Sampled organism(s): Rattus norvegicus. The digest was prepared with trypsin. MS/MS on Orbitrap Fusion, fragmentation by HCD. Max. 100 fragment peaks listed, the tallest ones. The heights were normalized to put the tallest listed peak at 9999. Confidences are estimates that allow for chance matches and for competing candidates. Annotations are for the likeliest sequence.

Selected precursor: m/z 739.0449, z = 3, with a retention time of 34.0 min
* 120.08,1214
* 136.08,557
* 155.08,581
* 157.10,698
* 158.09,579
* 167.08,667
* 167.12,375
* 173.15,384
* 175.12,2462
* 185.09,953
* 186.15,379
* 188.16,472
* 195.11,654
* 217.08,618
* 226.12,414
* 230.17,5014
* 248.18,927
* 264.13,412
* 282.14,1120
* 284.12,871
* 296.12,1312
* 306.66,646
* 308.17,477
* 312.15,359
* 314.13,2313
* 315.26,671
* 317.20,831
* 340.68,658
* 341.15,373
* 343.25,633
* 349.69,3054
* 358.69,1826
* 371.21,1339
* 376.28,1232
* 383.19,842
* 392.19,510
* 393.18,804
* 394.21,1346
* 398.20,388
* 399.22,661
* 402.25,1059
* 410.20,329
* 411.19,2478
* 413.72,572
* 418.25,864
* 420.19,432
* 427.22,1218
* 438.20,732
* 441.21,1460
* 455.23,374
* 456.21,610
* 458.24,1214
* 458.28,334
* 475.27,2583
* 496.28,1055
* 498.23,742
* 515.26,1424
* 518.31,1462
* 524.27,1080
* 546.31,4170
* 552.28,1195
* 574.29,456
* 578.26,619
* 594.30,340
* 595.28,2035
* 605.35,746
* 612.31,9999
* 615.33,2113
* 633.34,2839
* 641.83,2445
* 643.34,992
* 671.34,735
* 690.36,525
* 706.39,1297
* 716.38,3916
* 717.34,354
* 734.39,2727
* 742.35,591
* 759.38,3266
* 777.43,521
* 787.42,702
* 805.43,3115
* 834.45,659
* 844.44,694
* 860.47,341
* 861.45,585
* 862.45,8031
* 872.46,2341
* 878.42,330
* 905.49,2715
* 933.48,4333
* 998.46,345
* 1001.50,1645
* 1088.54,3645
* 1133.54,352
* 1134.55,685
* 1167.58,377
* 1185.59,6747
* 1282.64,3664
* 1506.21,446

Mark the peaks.
120.08 Imm-F
155.08 int(PG)
157.10 int(PS-CO)
158.09 y1-NH3
167.08 int(PS-H2O)
167.12 int(PP-CO)
175.12 y1
185.09 int(PS)
195.11 int(PP)
217.08 int(SE)
226.12 int(GAP)
230.17 cleaved tag
264.13 int(PPS-H2O)
282.14 int(PPS)
284.12 int(PGE)
296.12 int(PSE-H2O)
306.66 y6^2
314.13 int(PSE)
317.20 b1
341.15 int(GPGE)
411.19 int(PPSE)
418.25 b2
427.22 int(PSEL)
438.20 int(PGPGE)
441.21 y4-NH3
458.24 y4
475.27 b3
498.23 y5-NH3
515.26 y5
518.31 a4
524.27 int(PPSEL)
546.31 b4
574.29 int(PSELF)
594.30 y6-H2O
595.28 y6-NH3
605.35 a5
612.31 y6
615.33 b5-H2O
633.34 b5
641.83 y12^2
671.34 int(PPSELF)
706.39 a6
716.38 b6-H2O
734.39 b6
742.35 y7-NH3
759.38 y7
777.43 a7
787.42 b7-H2O
805.43 b7
834.45 a8
844.44 b8-H2O
862.45 b8
872.46 y8
905.49 a9
933.48 b9
1001.50 y9
1088.54 y10
1167.58 y11-H2O
1185.59 y11
1282.64 y12

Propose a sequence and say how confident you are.
#1 [TMT6plex]-STGASTAGAPPSELFPGPGER - 99%

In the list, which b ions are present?
b1, b2, b3, b4, b5, b6, b7, b8 and b9.

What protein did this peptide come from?
SRC kinase signaling inhibitor 1 (Srcin1, Q9QXY2), residues 563 to 583 (other genes whose proteins hold it: 1).